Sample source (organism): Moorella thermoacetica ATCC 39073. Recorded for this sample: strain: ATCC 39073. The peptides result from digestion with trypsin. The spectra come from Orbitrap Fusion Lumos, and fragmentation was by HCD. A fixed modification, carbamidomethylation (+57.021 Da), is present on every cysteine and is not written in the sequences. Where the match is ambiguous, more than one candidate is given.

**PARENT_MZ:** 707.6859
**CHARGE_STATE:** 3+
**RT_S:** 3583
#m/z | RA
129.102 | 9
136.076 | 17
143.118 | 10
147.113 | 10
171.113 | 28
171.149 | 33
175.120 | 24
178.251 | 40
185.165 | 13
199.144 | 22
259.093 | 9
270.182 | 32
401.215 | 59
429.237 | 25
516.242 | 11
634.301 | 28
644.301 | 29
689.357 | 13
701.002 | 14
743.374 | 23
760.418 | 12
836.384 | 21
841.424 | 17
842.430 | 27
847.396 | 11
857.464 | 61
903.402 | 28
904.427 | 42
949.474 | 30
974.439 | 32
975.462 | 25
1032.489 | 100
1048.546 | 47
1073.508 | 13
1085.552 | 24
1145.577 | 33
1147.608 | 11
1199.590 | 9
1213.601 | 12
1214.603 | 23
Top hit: INNLDHELVVACVQDPER (prob. 99%)
Elemental formula: C89H145N27O31S | Calculated mass: 2120.0321 Da | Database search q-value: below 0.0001 | Protein: Xylose isomerase (Moth_2026, Q2RGW7) | Residues: 335-352 | Precursor neutral mass: 2120.036 Da | Residues whose order the peaks leave open: I1-L8, P16-E17
Labelled peaks:
401.215 y3+
1048.546 b9+
974.439 y8+
949.474 b8+
644.301 y5+
903.402 y7+
175.120 y1+
743.374 y6+
1073.508 y9+
516.242 y4+
1147.608 b10+
Further peaks fit a co-eluting peptide: VAVIGAGNVAMDAAR, charge 2, m/z 707.88; its peaks: b2+ 171.113, b3+ 270.182, y6+ 634.301, y9+ 904.427, y11+ 1032.489, y12+ 1145.577